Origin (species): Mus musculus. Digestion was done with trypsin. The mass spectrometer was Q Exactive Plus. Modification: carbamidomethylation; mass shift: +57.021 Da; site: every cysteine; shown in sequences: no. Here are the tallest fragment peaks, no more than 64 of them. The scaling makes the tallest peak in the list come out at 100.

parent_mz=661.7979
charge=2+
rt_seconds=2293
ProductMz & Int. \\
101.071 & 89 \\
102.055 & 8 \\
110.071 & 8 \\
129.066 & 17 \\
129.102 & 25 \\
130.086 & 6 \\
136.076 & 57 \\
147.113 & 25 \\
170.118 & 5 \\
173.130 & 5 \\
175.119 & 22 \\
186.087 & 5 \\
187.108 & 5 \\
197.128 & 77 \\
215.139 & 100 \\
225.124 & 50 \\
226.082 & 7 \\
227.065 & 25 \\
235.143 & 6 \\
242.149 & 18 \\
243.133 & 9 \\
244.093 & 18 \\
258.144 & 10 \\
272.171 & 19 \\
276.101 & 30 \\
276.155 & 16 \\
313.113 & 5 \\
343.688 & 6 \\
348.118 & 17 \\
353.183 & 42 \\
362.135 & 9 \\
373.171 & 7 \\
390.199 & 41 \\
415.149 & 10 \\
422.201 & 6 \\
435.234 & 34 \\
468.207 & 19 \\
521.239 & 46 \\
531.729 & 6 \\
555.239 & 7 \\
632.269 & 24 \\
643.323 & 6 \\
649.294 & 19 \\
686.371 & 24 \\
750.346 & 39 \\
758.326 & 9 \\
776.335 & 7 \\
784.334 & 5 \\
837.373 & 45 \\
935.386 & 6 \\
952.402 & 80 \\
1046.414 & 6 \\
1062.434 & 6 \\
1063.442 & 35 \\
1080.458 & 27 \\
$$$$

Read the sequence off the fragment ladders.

For precursor m/z 661.7979 and charge 2+: neutral mass 1321.581 Da.

y ions read from the C-terminal end; the starting point is water plus a proton (19.018):
y1 147.113: +128.095 = K
y2 276.155: +129.042 = E
y3 390.199: +114.044 = N
y4 521.239: +131.040 = M
y5 649.294: +128.055 = Q
y6 750.346: +101.052 = T
y7 837.373: +87.027 = S
y8 952.402: +115.029 = D
y9 1080.458: +128.056 = Q
From: last y ion; to: whole peptide (MH+); difference: 242.13 = perhaps E + L/I, or K + N (order unknown)

From these steps alone: [242.13]QDSTQMNEK.

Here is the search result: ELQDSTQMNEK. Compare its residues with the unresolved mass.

242.13 Da is EL, whose residues add up to 242.127.
Whole peptide: calculated 1321.582 Da, measured 1321.581.

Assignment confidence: almost certain, 99%
Peak annotations:
m/z 101.07: Imm-Q
m/z 102.06: a1
m/z 129.10: y1-H2O
m/z 130.09: y1-NH3
m/z 147.11: y1
m/z 215.14: a2
m/z 225.12: b2-H2O
m/z 242.15: internal LQ
m/z 243.13: b2
m/z 244.09: internal QD
m/z 258.14: y2-H2O
m/z 276.16: y2
m/z 353.18: b3-H2O
m/z 373.17: y3-NH3
m/z 390.20: y3
m/z 468.21: b4-H2O
m/z 521.24: y4
m/z 531.73: y9-H2O 2+
m/z 555.24: b5-H2O
m/z 632.27: y5-NH3
m/z 649.29: y5
m/z 750.35: y6
m/z 784.33: b7-H2O
m/z 837.37: y7
m/z 935.39: y8-NH3
m/z 952.40: y8
m/z 1062.43: y9-H2O
m/z 1063.44: y9-NH3
m/z 1080.46: y9